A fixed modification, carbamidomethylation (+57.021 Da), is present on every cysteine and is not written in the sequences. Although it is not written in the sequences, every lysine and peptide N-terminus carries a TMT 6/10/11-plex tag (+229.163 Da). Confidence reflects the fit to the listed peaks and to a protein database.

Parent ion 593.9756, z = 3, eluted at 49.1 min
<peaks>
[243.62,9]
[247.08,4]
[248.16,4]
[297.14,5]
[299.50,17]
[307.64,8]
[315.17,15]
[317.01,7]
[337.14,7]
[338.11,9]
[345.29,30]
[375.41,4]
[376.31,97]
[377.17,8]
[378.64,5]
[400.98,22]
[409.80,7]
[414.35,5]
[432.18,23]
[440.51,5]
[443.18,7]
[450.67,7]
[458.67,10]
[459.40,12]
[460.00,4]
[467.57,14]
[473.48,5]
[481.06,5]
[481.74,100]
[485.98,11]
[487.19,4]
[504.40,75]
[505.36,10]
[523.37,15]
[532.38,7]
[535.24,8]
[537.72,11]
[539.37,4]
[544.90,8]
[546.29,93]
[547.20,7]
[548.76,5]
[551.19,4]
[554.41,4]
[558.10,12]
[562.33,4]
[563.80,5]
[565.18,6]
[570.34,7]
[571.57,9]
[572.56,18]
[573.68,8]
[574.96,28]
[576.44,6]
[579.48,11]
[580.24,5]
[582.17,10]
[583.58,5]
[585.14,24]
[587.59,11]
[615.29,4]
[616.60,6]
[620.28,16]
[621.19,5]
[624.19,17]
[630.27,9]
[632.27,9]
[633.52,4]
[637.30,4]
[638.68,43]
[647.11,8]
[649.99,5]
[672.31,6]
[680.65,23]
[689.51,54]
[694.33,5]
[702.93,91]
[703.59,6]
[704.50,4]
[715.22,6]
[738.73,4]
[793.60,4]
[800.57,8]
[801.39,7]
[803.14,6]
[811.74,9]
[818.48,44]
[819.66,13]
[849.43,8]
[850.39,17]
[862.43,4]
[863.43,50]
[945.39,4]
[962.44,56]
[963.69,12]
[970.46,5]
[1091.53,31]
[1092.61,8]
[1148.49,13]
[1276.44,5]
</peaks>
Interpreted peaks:
376.31  y1 +K
504.40  y2 +Q
689.51  y4 +GQ
345.29  y4²⁺
818.48  y5 +E
409.80  y5²⁺
459.40  y6²⁺ +V
523.37  y7²⁺ +Q
863.43  b5
432.18  b5²⁺
962.44  b6 +V
481.74  b6²⁺
1091.53  b7 +E
546.29  b7²⁺
1148.49  b8 +G
574.96  b8²⁺
638.68  b9²⁺ +Q
702.93  b10²⁺ +Q
400.98  y5-H2O²⁺
571.57  y8-H2O²⁺
377.17  y1+i
505.36  y2+i
819.66  y5+i
1092.61  b7+i
Putative IDs:
* EMMNQVEGQQK (very high, 99%)
Modified residues: only the fixed ones
Chemical formula: C68[13C]8H128N18[15N]2O24S2
Calculated mass: 1778.9061 Da
Matched intensity: 61%
Bonds covered: 7 of 10
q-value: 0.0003
Observed mass: 1778.905 Da

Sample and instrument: Source organism: Homo sapiens. Sample details: fraction: 18. The digestion used trypsin. The spectra come from Orbitrap Fusion Lumos, and fragmentation was by CID. Fragment tolerance: 0.5 m/z.